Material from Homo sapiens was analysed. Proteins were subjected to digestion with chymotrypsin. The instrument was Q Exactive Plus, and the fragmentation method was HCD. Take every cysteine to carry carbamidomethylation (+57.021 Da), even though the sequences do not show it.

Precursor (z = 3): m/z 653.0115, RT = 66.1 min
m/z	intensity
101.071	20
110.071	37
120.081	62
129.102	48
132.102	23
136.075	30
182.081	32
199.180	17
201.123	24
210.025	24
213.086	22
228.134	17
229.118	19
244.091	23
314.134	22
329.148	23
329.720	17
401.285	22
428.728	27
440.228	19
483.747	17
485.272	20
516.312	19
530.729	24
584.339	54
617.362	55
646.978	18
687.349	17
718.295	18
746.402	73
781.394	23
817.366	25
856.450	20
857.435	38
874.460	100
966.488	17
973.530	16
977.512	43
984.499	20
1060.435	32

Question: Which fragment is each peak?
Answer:
  874.460 y7
  746.402 y6
  617.362 y5
  584.339 b5
  857.435 y7-NH3
  428.728 y7-H2O^2+
  201.123 a2
  132.102 y1
  314.134 internal-PDT
  401.285 y3
  213.086 internal-PD
  984.499 b9
  856.450 y7-H2O
  101.071 imm. Q
  485.272 b4
  516.312 y4
  229.118 b2
  440.228 b8-H2O^2+
  966.488 b9-H2O
  228.134 internal-QV
  687.349 y12^2+
  483.747 b9-H2O^2+
  973.530 y8

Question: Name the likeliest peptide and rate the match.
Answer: {"LDKQVPDTSVQETDRIL": "99%"}

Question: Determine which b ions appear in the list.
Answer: b2, b4, b5 and b9.

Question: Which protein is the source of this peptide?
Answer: ER membrane protein complex subunit 4 (EMC4, Q5J8M3), residues 48 to 64.